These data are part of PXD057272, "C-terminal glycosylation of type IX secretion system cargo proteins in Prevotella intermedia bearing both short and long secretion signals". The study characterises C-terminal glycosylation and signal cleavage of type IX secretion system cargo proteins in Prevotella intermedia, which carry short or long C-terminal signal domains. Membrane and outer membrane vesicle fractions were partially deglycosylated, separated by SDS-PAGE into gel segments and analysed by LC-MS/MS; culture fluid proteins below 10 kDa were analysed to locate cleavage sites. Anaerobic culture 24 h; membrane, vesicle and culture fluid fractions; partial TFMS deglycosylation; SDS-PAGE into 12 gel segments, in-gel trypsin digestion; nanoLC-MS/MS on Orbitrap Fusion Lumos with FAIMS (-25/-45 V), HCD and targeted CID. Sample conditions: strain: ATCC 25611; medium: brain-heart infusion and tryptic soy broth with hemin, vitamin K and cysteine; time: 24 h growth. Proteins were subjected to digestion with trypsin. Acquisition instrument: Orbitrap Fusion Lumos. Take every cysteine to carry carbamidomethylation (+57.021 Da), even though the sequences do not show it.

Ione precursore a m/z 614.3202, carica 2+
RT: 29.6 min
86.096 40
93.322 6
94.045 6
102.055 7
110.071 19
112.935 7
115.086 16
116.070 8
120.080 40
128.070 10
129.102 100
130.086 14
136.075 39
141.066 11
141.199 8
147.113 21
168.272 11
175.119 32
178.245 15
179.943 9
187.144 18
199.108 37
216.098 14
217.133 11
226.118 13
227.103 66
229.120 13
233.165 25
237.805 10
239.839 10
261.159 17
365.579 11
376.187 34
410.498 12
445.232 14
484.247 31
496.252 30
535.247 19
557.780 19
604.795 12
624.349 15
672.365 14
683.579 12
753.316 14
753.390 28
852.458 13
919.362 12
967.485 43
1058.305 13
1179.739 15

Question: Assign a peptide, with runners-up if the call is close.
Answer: LFDVEKGTYR
Estimated confidence: very high, 99%

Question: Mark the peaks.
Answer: 175.119 [y1], 496.252 [y4], 624.349 [y5], 753.390 [y6], 852.458 [y7], 967.485 [y8], 484.247 [y8^2], 557.780 [y9^2], 261.159 [b2], 376.187 [b3], 233.165 [a2], 229.120 [int VE], 86.096 [immonium L/I], 102.055 [immonium E], 120.080 [immonium F], 136.075 [immonium Y]

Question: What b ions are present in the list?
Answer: b2 and b3.

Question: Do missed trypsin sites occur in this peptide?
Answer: 1 (after K6).